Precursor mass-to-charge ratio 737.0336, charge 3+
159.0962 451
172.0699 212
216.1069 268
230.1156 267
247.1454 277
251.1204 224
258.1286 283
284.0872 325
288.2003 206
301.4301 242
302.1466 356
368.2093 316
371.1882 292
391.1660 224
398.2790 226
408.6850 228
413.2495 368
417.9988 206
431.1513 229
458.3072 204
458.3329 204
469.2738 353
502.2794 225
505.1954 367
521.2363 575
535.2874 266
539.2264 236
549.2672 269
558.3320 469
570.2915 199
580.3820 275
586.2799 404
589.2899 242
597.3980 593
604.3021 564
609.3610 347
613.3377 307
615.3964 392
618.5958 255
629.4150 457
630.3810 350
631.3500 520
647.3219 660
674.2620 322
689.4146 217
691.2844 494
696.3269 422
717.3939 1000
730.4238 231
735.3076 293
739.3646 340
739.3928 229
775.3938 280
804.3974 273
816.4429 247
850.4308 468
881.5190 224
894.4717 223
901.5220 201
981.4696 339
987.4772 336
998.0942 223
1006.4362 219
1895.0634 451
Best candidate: [Carbamyl]-QEFGWIIPTLMGYPLSEGK
P(correct): 40%
Other contenders: none of these - 60%
Assigned peaks: {"172.0699": "b1", "284.0872": "b2-NH3", "431.1513": "b3-NH3", "505.1954": "b4", "589.2899": "y11-H2O²⁺", "674.2620": "b5-NH3", "691.2844": "b5", "775.3938": "y7-H2O", "850.4308": "y8", "981.4696": "y9"}

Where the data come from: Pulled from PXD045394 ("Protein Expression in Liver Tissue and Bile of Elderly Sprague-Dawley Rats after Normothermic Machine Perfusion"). The sample material stems from Rattus norvegicus. Sample conditions: strain: Sprague-Dawley; material: liver tissue. The peptides come from proteins digested with trypsin. Spectra were acquired on impact II.